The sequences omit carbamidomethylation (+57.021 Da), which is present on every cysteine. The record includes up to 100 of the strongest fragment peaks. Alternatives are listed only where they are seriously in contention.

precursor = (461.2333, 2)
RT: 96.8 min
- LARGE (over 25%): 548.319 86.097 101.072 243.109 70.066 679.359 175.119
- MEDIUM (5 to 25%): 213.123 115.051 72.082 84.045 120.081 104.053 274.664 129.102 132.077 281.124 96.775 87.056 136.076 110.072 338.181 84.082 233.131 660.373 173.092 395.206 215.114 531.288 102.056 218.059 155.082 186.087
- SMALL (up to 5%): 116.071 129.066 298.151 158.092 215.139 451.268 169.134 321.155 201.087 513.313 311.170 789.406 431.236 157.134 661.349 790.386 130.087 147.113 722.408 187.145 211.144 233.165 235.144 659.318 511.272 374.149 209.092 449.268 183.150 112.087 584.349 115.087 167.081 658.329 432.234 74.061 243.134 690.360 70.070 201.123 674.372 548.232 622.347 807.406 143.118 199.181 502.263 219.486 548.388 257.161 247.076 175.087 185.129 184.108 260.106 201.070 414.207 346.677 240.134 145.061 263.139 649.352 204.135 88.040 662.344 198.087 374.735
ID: GGQMPLYR [99%]
Elemental formula: C40H64N12O11S
Calculated mass: 920.4538 Da
Mass error: -1.9 ppm
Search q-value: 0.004
Precursor neutral mass: 920.452 Da
Cleavage: one end was not made by the enzyme
Stretches of unproven order: none
Fragment assignments: y1+ 175.119; y2+ 338.181; y3+ 451.268; y4+ 548.319; y4++ 274.664; y5+ 679.359; b2+ 115.051; b3+ 243.109; b4+ 374.149; y1-NH3+ 158.092; y2-NH3+ 321.155; y4-NH3+ 531.288; y6-NH3+ 790.386; a2+ 87.056; a3+ 215.114; internal-PL-CO 183.150; internal-GQ 186.087; internal-PL 211.144; internal-QM 260.106; P immonium 70.066; Q-NH3 immonium 84.045; L/I immonium 86.097; Q immonium 101.072; M immonium 104.053; R-NH3 immonium 112.087; Y immonium 136.076

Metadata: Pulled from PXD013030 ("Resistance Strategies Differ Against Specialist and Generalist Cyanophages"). Sample conditions: organism: Synechococcus; treatment: cyanophage infection. Proteins were proteolysed with trypsin. The instrument in this experiment was Q Exactive; ions were fragmented by HCD.